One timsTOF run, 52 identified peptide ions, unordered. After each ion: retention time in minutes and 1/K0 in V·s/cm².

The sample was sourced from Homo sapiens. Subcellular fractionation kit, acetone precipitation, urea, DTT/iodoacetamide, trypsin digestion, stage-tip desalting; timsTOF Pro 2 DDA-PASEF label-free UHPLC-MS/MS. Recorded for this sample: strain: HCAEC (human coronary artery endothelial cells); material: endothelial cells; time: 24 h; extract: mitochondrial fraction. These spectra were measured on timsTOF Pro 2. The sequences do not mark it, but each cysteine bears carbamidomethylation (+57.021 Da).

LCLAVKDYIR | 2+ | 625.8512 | 27.5 min | 0.964
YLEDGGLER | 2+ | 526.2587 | 15.0 min | 0.840
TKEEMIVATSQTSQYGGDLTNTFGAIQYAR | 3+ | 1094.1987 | 40.8 min | 1.076
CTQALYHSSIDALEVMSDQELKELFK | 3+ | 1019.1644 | 50.5 min | 1.243
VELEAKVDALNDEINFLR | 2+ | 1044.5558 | 43.6 min | 1.222
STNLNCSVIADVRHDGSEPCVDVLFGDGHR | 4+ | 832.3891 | 36.7 min | 1.010
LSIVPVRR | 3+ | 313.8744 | 15.7 min | 0.709
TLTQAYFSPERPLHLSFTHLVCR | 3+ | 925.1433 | 38.5 min | 1.055
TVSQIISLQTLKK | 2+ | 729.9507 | 27.5 min | 1.046
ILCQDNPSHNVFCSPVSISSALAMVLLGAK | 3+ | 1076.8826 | 53.3 min | 1.124
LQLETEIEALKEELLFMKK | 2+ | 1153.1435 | 50.2 min | 1.388
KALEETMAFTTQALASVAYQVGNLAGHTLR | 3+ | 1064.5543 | 52.8 min | 1.285
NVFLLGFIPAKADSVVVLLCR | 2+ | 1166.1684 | 52.3 min | 1.318
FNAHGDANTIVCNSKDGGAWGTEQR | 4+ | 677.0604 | 18.5 min | 0.915
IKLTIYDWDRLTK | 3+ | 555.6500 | 34.8 min | 0.808
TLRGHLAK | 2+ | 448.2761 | 6.5 min | 0.803
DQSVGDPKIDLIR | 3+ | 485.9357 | 25.6 min | 0.820
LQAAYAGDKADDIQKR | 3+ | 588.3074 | 10.4 min | 0.875
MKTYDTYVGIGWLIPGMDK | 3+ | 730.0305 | 48.5 min | 0.889
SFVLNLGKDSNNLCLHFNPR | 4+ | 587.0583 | 38.0 min | 0.868
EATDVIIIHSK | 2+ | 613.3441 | 17.5 min | 0.956
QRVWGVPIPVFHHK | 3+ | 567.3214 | 28.0 min | 0.845
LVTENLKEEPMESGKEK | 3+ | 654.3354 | 13.6 min | 0.921
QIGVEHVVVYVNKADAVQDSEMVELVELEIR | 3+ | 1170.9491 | 49.1 min | 1.152
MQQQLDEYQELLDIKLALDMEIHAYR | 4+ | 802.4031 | 50.7 min | 1.028
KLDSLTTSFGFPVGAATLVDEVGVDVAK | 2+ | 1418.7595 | 51.2 min | 1.481
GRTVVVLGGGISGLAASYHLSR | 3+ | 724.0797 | 35.5 min | 1.056
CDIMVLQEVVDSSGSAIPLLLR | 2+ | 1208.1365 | 53.4 min | 1.299
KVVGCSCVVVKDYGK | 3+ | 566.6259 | 11.4 min | 0.871
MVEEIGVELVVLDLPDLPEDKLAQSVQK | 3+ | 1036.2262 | 51.8 min | 1.090
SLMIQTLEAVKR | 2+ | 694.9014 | 28.8 min | 1.019
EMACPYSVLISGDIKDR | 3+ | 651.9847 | 34.9 min | 0.942
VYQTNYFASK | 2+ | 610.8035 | 16.6 min | 0.920
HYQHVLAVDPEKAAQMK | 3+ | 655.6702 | 17.0 min | 0.945
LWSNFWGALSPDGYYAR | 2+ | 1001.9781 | 49.5 min | 1.165
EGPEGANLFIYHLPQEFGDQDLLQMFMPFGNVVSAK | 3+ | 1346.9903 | 54.2 min | 1.181
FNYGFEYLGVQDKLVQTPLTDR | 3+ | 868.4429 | 45.3 min | 0.983
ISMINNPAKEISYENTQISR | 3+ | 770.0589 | 29.3 min | 0.931
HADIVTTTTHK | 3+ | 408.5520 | 7.3 min | 0.718
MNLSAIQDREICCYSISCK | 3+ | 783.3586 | 31.1 min | 0.917
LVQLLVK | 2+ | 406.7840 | 25.3 min | 0.767
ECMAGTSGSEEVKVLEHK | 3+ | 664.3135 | 16.1 min | 0.914
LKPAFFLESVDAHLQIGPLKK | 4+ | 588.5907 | 43.0 min | 0.853
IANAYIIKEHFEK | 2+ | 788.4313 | 19.0 min | 1.055
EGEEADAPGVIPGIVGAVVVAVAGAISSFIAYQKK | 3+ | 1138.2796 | 54.8 min | 1.308
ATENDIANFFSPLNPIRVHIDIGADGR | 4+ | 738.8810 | 49.6 min | 0.933
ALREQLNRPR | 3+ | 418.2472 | 7.9 min | 0.727
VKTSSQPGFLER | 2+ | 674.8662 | 12.5 min | 0.957
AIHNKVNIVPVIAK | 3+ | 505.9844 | 19.0 min | 0.865
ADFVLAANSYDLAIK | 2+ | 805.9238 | 42.2 min | 1.093
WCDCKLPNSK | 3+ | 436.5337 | 10.9 min | 0.744
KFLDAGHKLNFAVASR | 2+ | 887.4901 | 21.7 min | 1.126